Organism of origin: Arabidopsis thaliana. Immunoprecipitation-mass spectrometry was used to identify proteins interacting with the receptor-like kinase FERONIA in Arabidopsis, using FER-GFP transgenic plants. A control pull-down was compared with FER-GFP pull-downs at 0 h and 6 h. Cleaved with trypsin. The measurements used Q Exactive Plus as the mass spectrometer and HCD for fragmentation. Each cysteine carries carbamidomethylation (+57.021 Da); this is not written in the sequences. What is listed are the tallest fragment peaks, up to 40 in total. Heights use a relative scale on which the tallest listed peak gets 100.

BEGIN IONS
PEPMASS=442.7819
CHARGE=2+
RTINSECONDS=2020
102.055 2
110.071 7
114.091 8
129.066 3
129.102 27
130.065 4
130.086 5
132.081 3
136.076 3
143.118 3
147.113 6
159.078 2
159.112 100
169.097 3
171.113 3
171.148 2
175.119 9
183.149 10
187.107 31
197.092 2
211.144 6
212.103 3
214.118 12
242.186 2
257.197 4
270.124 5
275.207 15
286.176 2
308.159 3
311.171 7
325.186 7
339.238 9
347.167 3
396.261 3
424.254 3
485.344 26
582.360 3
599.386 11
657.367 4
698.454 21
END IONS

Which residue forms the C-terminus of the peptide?
Lysine (K).

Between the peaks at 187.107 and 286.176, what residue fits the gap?
The spacing comes out at 99.069. That corresponds to valine (V), residue mass 99.068.

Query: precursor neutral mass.
Mass (neutral) 883.549 Da, computed as (m/z − 1.00728) × 2.

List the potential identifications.
* SVVNPIKK (almost certain)

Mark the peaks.
147.113 → y1
275.207 → y2
485.344 → y4
599.386 → y5
698.454 → y6
187.107 → b2
286.176 → b3
129.102 → y1-18
130.086 → y1-17
257.197 → y2-18
582.360 → y5-17
169.097 → b2-18
159.112 → a2
183.149 → int. PI-28
211.144 → int. PI
212.103 → int. NP
214.118 → int. VN
242.186 → int. IK
311.171 → int. VNP
325.186 → int. NPI
339.238 → int. PIK
424.254 → int. VNPI

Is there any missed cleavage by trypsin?
Cleavage was missed after K7, for a total of 1.